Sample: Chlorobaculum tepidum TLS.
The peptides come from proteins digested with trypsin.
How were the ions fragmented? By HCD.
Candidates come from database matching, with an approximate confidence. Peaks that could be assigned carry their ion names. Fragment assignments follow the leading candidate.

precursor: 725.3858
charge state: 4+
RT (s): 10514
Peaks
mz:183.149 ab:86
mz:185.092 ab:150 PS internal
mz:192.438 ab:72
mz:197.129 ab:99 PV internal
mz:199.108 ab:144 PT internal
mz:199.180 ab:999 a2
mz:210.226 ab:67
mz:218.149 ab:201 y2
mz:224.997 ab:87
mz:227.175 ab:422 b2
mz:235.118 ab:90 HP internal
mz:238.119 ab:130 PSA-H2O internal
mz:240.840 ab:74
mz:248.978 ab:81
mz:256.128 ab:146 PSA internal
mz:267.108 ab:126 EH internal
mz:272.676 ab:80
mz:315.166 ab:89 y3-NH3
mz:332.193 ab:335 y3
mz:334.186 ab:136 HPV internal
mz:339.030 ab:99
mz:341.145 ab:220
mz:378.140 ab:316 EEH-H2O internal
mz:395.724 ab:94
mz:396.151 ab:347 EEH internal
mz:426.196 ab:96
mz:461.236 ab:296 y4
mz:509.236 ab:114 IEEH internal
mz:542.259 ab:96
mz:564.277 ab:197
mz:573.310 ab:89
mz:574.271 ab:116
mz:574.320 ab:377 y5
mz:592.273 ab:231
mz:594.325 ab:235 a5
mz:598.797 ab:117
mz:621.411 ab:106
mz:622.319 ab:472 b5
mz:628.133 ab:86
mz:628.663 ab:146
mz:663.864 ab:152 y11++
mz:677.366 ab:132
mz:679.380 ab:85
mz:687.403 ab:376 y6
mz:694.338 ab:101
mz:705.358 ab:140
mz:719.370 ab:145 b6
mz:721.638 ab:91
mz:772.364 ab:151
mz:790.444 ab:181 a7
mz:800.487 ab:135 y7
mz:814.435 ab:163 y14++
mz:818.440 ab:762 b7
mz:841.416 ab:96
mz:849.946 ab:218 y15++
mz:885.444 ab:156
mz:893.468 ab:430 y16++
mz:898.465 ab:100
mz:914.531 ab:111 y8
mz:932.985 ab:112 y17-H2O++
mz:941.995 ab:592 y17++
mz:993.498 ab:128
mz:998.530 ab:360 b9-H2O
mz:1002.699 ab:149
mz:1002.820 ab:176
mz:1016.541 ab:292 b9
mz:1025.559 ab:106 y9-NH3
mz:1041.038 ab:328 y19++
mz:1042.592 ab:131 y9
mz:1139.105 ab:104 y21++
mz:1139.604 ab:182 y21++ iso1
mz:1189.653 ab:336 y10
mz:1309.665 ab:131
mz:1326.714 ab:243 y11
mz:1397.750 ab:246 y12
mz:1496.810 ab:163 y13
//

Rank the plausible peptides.
LIEEHPVPTPSAMVAHFQNILLENAK
Match confidence: 0.99
Alternatives: none found

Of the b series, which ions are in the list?
b2, b5, b6, b7 and b9.

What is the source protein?
Trigger factor (tig, Q8KB57), residues 289 to 314.

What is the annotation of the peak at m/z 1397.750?
m/z 1397.750 is identified as y12, representing the last 12 residues (AHFQNILLENAK), charge 1+.